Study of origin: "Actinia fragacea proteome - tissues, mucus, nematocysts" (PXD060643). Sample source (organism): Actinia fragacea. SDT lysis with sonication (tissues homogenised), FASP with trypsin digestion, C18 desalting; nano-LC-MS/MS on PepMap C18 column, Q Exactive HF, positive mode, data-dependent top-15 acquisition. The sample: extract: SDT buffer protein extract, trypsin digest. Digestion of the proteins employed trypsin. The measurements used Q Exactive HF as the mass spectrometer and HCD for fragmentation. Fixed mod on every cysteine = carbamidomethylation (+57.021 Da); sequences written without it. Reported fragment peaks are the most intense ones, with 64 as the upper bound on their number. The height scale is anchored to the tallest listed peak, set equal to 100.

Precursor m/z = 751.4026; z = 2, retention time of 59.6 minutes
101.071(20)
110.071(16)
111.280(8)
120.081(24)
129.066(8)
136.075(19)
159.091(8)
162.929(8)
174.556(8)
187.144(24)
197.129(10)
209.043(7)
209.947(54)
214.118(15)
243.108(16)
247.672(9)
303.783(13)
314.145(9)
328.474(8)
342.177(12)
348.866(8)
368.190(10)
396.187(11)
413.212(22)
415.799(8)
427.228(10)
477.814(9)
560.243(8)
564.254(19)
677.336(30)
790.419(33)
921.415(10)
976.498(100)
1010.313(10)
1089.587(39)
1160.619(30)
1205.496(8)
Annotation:
564.25	y5
677.34	y6
790.42	y7
976.50	y8
1089.59	y9
1160.62	y10
214.12	b2
342.18	b3
413.21	b4
396.19	b4-NH3
129.07	internal GA
243.11	internal NQ
314.15	internal NQA
427.23	internal NQAI
101.07	immonium Q
159.09	immonium W
Rank 1: VNQAIWLLCTGAR
ID confidence: very strong
Runners-up: none in contention
PTMs: only the fixed ones
Calculated mass: 1500.7871 Da
Precursor mass error: +2.3 ppm
Intensity explained: 58%
Backbone bonds with an ion: 7 of 12
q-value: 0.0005
From protein: 40S ribosomal protein S5 (LOC116308666, A0A6P8J4M8)
Location: 172-184
Neutral mass: 1500.791 Da
Order taken from the database: V1-N2, C9-R13